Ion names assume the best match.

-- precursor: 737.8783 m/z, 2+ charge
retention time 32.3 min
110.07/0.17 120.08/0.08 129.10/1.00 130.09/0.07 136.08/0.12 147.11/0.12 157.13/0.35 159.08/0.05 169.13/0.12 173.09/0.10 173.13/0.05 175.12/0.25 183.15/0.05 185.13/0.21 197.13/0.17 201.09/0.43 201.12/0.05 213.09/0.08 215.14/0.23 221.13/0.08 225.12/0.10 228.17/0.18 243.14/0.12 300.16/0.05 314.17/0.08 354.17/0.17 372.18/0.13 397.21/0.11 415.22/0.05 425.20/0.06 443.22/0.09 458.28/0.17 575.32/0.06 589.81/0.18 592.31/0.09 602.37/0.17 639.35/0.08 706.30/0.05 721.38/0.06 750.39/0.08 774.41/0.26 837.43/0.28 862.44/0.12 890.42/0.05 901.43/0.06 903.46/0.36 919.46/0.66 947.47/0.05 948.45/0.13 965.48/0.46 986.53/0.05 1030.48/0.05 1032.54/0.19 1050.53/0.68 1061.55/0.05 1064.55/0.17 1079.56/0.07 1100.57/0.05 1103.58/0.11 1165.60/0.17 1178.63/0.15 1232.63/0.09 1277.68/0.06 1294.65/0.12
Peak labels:
y1 175.12
y6 592.31
y9 862.44
y10 919.46
y11 1032.54
y12 1103.58
y13 1232.63
b2 243.14
b3 372.18
b4 443.22
b2-H2O 225.12
b3-H2O 354.17
b4-H2O 425.20
a2 215.14
a4 415.22
int. IEA 314.17
Ranked matches:
* EIEAIGGNVTASASR (near certain, 99%)
Chemical formula: C60H103N19O24
Theoretical neutral mass: 1473.7423 Da
Backbone bonds with an ion: 7 of 14
Residues whose order the peaks leave open: E1-I2, G7-V9, T10-S14

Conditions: Digestion: trypsin. Fragmented by HCD.